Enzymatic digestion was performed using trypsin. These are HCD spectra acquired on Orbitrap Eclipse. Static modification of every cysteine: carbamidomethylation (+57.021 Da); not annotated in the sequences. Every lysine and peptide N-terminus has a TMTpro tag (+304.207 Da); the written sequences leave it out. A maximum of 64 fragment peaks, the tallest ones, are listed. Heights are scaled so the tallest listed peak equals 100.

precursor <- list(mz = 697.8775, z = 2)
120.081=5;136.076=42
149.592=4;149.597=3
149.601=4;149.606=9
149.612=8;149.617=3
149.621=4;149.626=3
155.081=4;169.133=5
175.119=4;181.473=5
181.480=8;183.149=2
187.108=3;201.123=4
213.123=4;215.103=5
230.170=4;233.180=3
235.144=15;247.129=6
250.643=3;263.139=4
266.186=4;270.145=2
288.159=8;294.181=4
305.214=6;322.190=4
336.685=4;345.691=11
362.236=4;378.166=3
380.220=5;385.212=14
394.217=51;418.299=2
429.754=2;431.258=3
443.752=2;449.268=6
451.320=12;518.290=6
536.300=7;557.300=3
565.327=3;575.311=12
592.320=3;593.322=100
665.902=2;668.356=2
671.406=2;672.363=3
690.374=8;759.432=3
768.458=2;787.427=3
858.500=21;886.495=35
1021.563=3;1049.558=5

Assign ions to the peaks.
b4 (593.322), immonium Y (136.076), b7 (886.495), a7 (858.500), int. VY-CO (235.144), b4-H2O (575.311), b5 (690.374), b3 (536.300), y2 (247.129), intact tag (305.214), b2 (449.268), b3-H2O (518.290), b8 (1049.558), int. VD (215.103), b1 (362.236), int. VY (263.139), int. PPV (294.181), int. GP (155.081), b5-H2O (672.363), int. VD-CO (187.108), b2-H2O (431.258), a6 (759.432), b6 (787.427), int. YVD (378.166), a8 (1021.563), a4 (565.327)

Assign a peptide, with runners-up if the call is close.
GSSGPPVYVDL, probability 99%

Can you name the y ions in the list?
y2.